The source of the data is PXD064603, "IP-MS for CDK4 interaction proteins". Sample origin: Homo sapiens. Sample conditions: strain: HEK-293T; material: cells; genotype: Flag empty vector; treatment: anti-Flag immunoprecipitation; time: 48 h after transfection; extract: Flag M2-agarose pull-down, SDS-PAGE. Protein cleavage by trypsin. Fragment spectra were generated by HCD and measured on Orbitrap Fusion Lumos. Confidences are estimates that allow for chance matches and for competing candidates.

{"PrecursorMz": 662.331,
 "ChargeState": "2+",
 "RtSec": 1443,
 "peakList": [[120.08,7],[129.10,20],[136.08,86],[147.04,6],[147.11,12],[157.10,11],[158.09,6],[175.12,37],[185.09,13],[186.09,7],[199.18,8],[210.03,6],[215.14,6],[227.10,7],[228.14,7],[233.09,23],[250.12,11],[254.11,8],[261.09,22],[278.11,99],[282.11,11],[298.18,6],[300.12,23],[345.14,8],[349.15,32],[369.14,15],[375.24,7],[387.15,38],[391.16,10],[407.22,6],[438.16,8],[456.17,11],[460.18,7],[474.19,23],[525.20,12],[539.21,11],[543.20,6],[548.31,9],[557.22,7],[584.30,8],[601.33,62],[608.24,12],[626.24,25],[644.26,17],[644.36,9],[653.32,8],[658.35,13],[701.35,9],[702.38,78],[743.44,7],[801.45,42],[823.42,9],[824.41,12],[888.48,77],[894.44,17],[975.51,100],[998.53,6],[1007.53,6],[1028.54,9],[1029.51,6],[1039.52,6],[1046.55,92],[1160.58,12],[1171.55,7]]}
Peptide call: YNASSVTPESLR 0.99
Modifications: none
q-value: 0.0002
Organism: Homo sapiens
Residues the ladder does not order: P8-E9, S10-L11
Marked peaks: imm. Y (136.08), y1-NH3 (158.09), y1 (175.12), internal NA (186.09), internal PE (227.10), a2 (250.12), b2-NH3 (261.09), b2 (278.11), internal VTP (298.18), b3 (349.15), y3 (375.24), y5-NH3 (584.30), y5 (601.33), precursor-H2O^2 (653.32), y6 (702.38), y7 (801.45), y8 (888.48), y9 (975.51), y10-H2O (1028.54), y10 (1046.55), y11 (1160.58)